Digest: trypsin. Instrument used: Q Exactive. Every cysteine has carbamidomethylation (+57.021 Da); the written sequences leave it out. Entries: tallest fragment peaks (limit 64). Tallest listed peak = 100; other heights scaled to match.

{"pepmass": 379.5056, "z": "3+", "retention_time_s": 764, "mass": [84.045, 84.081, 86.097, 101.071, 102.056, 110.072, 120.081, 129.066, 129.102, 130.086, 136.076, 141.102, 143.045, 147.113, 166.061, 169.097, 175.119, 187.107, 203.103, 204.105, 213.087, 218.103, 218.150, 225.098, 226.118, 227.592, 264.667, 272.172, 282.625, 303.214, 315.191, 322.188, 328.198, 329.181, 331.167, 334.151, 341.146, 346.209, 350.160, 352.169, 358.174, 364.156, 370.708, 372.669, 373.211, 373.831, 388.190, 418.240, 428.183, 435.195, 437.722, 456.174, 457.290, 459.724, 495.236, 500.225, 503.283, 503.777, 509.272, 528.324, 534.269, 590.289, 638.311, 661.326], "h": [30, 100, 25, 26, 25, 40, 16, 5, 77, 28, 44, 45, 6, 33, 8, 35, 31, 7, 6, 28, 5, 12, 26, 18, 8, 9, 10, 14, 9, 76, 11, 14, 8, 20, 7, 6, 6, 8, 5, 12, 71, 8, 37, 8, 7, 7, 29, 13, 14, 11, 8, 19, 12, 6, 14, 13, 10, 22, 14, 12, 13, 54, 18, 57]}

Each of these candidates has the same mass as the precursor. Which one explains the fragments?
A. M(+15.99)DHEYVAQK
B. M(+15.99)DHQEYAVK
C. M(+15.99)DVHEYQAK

Answer C: M(+15.99)DVHEYQAK.

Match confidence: secure
Assignments:
147.113  y1
218.150  y2
346.209  y3
509.272  y4
638.311  y5
388.190  y6(2+)
437.722  y7(2+)
495.236  y8(2+)
129.102  y1-18
130.086  y1-17
328.198  y3-18
329.181  y3-17
435.195  b4-64
358.174  prec-64(3+)
373.831  prec-17(3+)
84.045  immonium E-18
84.081  immonium K-17
101.071  immonium Q
102.056  immonium E
110.072  immonium H
136.076  immonium Y